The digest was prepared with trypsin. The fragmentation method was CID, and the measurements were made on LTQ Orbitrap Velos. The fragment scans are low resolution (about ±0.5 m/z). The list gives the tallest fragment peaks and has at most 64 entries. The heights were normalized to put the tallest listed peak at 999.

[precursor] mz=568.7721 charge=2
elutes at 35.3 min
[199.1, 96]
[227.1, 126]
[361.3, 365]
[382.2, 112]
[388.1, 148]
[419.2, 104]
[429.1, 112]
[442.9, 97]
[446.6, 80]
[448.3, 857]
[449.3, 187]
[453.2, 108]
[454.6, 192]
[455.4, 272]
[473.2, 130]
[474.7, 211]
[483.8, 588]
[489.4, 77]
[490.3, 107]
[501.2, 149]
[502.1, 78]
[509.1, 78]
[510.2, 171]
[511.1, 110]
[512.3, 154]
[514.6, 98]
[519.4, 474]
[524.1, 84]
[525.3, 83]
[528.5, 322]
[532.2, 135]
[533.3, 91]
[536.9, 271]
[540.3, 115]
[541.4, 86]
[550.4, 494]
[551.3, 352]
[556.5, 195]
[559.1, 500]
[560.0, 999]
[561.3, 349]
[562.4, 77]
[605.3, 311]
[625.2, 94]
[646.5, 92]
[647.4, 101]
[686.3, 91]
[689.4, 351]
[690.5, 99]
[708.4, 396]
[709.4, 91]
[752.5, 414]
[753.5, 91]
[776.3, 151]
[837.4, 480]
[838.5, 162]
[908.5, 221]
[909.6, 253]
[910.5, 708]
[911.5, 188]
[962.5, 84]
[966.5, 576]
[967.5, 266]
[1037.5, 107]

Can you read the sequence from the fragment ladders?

Precursor neutral mass is 1135.530 Da (m/z 568.7721, charge state 2+).

y ions, from the C-terminus, starting at water plus a proton (19.018):
y2 361.3: +342.3 = tentatively R + W, order unknown
y3 448.3: +87.0 = S
y4 561.3: +113.0 = L/I
y5 708.4: +147.1 = tentatively F, or M(+15.99)
y6 837.4: +129.0 = E
y7 966.5: +129.1 = E
y8 1037.5: +71.0 = A
Remainder from the last y ion to MH+: 99.0 = V

Series: b; read from: N-terminus; start: a proton (1.007):
b ion 429.1: +428.1 = a gap (residues unknown)
b ion 689.4: +260.3 = tentatively E + M, or F + L/I, or L/I + M(+15.99), or P + Y, order unknown
b ion 776.3: +86.9 = S
b ion 962.5: +186.2 = W
Spacing between the final b ion and MH+ minus water: 156.0 = R

So far the sequence reads VAEE(147.1 Da)LSWR, with masses in place of the unread parts. Read L as L or I.

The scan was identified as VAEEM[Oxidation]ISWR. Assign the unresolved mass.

M[Oxidation] accounts for the 147.1 gap (calc. 147.035).
Total: 1135.533 Da calculated, 1135.530 Da from the precursor.

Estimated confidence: firm
Annotated peaks: {"361.3": "y2", "419.2": "y6++", "429.1": "b4", "448.3": "y3", "449.3": "y3 M+1", "483.8": "y7++", "519.4": "y8++", "560.0": "prec-H2O++", "561.3": "y4", "562.4": "y4 M+1", "689.4": "b6", "690.5": "b6 M+1", "708.4": "y5", "709.4": "y5 M+1", "776.3": "b7", "837.4": "y6", "838.5": "y6 M+1", "962.5": "b8", "966.5": "y7", "967.5": "y7 M+1", "1037.5": "y8"}